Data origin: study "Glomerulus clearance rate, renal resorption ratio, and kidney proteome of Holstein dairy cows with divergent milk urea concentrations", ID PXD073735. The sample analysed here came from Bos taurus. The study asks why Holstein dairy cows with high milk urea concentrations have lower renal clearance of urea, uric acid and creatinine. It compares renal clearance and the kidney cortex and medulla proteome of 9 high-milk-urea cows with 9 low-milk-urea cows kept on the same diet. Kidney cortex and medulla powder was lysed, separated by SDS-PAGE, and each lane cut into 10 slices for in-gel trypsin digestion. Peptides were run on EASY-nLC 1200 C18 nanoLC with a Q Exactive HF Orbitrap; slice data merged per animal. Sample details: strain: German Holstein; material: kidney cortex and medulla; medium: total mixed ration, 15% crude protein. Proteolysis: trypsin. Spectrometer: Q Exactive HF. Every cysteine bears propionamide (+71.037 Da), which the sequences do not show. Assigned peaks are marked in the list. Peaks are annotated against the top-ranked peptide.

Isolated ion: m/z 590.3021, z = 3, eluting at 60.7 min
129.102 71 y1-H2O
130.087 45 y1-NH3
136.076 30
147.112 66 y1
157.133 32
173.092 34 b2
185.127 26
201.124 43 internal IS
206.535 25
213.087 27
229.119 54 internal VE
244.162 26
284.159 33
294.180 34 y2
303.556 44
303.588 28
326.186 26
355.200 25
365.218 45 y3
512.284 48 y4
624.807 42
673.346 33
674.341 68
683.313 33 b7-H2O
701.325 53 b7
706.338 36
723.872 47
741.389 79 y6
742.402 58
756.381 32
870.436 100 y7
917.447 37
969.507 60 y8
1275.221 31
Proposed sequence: ATCISPGVVETQFAFK - 0.99
Mods: only the fixed ones | Formula: C80H125N19O24S | Theoretical neutral mass: 1767.8866 Da | Explained intensity: 52% | Bond coverage: 9 of 15 | Protein: Dehydrogenase/reductase SDR family member 11 (DHRS11, Q3ZBV9) | Taxon: Bos taurus | Measured neutral mass: 1767.884 Da | Order not fixed by the main ion series: A1-T2, C3-G7, T11-Q12